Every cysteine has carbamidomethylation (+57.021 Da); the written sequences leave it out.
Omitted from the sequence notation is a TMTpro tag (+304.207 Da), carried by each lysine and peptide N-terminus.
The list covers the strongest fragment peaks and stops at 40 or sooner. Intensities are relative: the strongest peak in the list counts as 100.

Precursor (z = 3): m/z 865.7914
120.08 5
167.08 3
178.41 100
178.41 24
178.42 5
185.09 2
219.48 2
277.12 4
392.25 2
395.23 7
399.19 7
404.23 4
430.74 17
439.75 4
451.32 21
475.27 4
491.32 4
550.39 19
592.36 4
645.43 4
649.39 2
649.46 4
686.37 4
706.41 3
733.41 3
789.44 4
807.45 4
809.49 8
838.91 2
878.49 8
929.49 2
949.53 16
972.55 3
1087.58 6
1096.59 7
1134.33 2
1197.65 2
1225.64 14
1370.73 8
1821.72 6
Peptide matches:
1. SVTGGTAAFEPSVDYCVVK, confident
Molecular formula: C103[13C]14H185N23[15N]4O36S | Theoretical neutral mass: 2594.3547 Da | Mass error: -0.9 ppm | Intensity explained: 46% | Backbone bonds with an ion: 16 of 18 | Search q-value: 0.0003 | Source protein: Multifunctional protein CAD (CAD, P27708) | Residues: 721-739 | Taxon: Homo sapiens | Neutral mass: 2594.352 Da | Termini: one end was not made by the enzyme | Order not fixed by the main ion series: P11-V13
Peaks accounted for:
120.08 5 immonium F
167.08 3 internal PS-H2O
178.41 100 ?
178.41 24 ?
178.42 5 ?
185.09 2 internal PS
219.48 2 ?
277.12 4 internal FE
392.25 2 b1
395.23 7 ?
399.19 7 internal PSVD
404.23 4 ?
430.74 17 ?
439.75 4 ?
451.32 21 y1
475.27 4 ?
491.32 4 b2
550.39 19 y2
592.36 4 b3
645.43 4 ?
649.39 2 b4
649.46 4 y3
686.37 4 ?
706.41 3 b5
733.41 3 ?
789.44 4 b6-H2O
807.45 4 b6
809.49 8 y4
838.91 2 ?
878.49 8 b7
929.49 2 ?
949.53 16 b8
972.55 3 y5
1087.58 6 y6
1096.59 7 b9
1134.33 2 ?
1197.65 2 a10
1225.64 14 b10
1370.73 8 y9
1821.72 6 ?

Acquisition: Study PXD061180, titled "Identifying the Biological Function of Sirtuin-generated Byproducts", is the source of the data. The sample is from Homo sapiens. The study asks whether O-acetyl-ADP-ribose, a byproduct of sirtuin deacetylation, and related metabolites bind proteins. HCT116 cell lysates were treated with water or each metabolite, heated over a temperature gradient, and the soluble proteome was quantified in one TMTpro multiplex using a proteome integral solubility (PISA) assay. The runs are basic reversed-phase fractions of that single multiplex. Conditions of this sample: strain: HCT116; material: cell lysate; extract: soluble fraction after 48-58 °C heat gradient; multiplexed treatments: water control, O-acetyl-ADP-ribose, ADP-ribose, nicotinamide, NAD, AMP (1 mM each). The digest was prepared with trypsin. Instrument: Orbitrap Fusion Lumos, HCD.